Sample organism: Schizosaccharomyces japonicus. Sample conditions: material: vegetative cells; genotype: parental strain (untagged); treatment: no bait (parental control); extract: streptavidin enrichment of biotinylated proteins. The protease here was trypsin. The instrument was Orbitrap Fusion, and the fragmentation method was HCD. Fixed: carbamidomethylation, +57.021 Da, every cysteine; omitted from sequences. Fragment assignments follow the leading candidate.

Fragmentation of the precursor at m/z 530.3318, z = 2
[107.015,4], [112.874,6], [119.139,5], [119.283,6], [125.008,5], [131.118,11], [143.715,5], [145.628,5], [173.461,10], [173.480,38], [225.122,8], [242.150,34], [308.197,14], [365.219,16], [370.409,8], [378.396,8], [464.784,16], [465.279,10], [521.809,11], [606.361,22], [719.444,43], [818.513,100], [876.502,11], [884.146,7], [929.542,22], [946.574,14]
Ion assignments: y3 365.219; y5 606.361; y6 719.444; y7 818.513; y8 946.574; b2 242.150; y8-17 929.542; y8-17^2 465.279; b2-17 225.122
Call: IQVLLQAFK
Probability: 99%
Modified residues: none; Monoisotopic mass: 1058.6488 Da; Error: +0.2 ppm; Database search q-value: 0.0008; Protein: MSP domain-containing protein (scs2, B6K3I5); Residues: 62-70; Taxon: Schizosaccharomyces japonicus; Residues whose order the peaks leave open: L5-Q6, A7-K9